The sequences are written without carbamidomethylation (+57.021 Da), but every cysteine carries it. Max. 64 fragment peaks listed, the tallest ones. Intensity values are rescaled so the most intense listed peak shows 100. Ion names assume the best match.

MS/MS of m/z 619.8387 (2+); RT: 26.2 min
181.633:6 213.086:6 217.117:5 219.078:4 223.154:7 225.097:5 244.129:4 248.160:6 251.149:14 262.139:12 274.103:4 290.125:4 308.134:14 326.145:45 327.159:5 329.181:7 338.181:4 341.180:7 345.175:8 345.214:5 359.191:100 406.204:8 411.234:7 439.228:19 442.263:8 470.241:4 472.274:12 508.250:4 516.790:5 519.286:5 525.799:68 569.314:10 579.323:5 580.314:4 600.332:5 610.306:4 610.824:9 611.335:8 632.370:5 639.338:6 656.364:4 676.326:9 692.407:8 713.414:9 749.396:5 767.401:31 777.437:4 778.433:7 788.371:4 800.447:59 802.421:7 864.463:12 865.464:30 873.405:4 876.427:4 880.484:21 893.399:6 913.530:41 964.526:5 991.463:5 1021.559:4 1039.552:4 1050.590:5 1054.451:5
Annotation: PD internal at 213.09; HL-CO internal at 223.15; SH internal at 225.10; y2-H2O at 244.13; HL internal at 251.15; y2 at 262.14; b3-H2O at 308.13; b3 at 326.15; SLQ internal at 329.18; SHL internal at 338.18; y3-H2O at 341.18; y3 at 359.19; a4 at 411.23; b4 at 439.23; LSLQ internal at 442.26; y4 at 472.27; b5-H2O at 508.25; y9-H2O^2+ at 516.79; y9^2+ at 525.80; y10^2+ at 569.31; y5 at 600.33; b6 at 639.34; y6 at 713.41; b7-H2O at 749.40; b7 at 767.40; y7 at 800.45; b8 at 880.48; y8 at 913.53; y9 at 1050.59
Best hit: TSHLSLQIPDK
Chance of being right: 99%
Mods: none
Molecular formula: C54H91N15O18
Matched intensity: 71%
Bonds covered: 9 of 10
Species: Saccharomyces cerevisiae
Measured neutral mass: 1237.663 Da
Order not shown by the fragments: D10-K11

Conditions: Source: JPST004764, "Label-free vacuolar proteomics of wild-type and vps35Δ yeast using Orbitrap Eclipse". In terms of species, the sample is from Saccharomyces cerevisiae. Sample conditions: strain: BY4741; material: isolated vacuoles; genotype: vps35 deletion; time: stationary phase. Proteins were subjected to digestion with trypsin. Recorded with HCD fragmentation (instrument: Orbitrap Eclipse).